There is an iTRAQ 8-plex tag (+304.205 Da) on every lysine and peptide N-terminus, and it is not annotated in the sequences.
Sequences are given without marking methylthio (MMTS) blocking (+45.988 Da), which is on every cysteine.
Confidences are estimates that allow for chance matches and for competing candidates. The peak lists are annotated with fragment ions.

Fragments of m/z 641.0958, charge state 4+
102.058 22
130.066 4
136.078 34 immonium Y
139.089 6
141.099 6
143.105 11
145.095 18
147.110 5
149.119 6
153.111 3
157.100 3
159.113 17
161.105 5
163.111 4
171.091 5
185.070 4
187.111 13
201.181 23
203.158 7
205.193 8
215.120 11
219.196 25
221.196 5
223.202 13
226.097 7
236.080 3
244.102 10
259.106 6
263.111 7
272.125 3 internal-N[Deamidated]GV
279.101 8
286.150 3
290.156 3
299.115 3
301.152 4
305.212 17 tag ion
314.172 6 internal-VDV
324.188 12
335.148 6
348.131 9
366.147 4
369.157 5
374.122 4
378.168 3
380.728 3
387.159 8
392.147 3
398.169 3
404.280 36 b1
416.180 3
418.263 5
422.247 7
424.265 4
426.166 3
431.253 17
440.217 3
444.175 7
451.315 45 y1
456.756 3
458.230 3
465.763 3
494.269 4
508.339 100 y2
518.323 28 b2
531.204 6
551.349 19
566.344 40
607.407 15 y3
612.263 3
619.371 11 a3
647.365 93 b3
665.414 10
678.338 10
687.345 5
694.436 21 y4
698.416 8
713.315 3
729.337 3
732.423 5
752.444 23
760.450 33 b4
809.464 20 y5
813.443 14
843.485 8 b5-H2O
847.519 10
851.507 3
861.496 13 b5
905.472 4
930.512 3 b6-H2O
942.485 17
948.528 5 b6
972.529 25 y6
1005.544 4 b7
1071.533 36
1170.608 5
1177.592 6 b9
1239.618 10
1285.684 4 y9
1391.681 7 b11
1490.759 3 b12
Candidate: VNEITSGN[Deamidated]GVDVVYDSVGK (0.95)
Elemental formula: C97[13C]14H181N27[15N]2O39 | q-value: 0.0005 | Order not shown by the fragments: N8-G9

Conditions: The study covers Lupinus albus and Lupinus mutabilis. Sample conditions: material: embryonic axes; time: 96 h in vitro culture; medium: Heller medium. Protease: trypsin. Run on Q Exactive.